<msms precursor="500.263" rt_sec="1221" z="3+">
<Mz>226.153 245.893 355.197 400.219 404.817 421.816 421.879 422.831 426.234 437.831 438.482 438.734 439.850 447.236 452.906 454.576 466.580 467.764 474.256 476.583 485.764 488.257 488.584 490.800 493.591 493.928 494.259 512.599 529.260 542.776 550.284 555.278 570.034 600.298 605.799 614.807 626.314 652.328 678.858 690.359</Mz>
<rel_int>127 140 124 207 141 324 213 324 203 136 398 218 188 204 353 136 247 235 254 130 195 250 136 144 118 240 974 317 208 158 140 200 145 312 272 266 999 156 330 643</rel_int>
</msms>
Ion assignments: y4 = 474.256; y9++ = 485.764; y10++ +E = 550.284; y11++ +E = 614.807; y12++ +K = 678.858; y12+++ = 452.906; y13+++ +A = 476.583; b4 = 400.219; b5 +E = 529.260; b6 +A = 600.298; b12++ = 626.314; b13++ +K = 690.359; y11-H2O++ = 605.799; precursor-H2O+++ = 494.259; internal PK = 226.153; internal PEK = 355.197; internal EAPK = 426.234; internal PKAEPE = 652.328
Putative peptide: AAKEEAPKAEPEKT (confidence 0.99)
PTMs: none
Molecular formula: C64H107N17O24
Monoisotopic mass: 1497.7675 Da
Intensity explained: 56%
Protein's organism: Homo sapiens
Order not shown by the fragments: P7-E10, P11-E12

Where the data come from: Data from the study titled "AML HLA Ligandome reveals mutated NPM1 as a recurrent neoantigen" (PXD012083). organism=Homo sapiens. Take into account that no protease digestion was applied to these peptides. Fragmentation = CID.